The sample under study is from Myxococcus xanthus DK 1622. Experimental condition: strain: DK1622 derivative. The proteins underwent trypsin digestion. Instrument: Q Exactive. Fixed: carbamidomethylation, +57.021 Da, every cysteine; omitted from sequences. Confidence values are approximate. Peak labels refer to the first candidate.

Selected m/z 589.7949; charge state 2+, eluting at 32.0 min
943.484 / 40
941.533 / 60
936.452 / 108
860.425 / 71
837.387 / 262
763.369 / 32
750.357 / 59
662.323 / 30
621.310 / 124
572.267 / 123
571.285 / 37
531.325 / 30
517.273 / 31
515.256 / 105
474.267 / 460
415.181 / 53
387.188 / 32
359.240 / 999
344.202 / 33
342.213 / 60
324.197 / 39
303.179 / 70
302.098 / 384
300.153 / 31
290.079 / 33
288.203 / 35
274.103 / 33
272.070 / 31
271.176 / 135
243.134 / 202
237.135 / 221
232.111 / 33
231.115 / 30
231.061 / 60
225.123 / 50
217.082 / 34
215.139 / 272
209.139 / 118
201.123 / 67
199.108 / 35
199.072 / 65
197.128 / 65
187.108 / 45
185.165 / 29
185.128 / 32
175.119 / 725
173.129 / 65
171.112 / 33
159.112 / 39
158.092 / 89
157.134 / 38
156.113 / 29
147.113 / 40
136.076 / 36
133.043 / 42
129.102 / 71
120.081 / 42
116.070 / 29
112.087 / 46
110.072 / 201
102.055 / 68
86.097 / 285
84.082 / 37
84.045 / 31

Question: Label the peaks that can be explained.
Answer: 175.12 = y1, 303.18 = y2, 621.31 = y5, 750.36 = y6, 837.39 = y7, 936.45 = y8, 243.13 = b2, 158.09 = y1-NH3, 225.12 = b2-H2O, 324.20 = b3-H2O, 102.06 = a1, 215.14 = a2, 274.10 = internal SEG, 84.05 = Imm-E-H2O, 86.10 = Imm-L/I, 112.09 = Imm-R-NH3, 120.08 = Imm-F

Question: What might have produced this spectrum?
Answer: ELVSEGNFQR (confidence 99%)

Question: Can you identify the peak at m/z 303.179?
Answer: m/z 303.179, ion y2, the last 2 residues (QR), charge 1+.

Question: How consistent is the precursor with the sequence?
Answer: The error is +2.1 ppm relative to the theoretical m/z of 589.7937.

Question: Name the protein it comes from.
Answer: Conserved domain protein (MXAN_2850, Q1D8G2), residues 430 to 439.

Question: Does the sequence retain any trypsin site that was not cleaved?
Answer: None.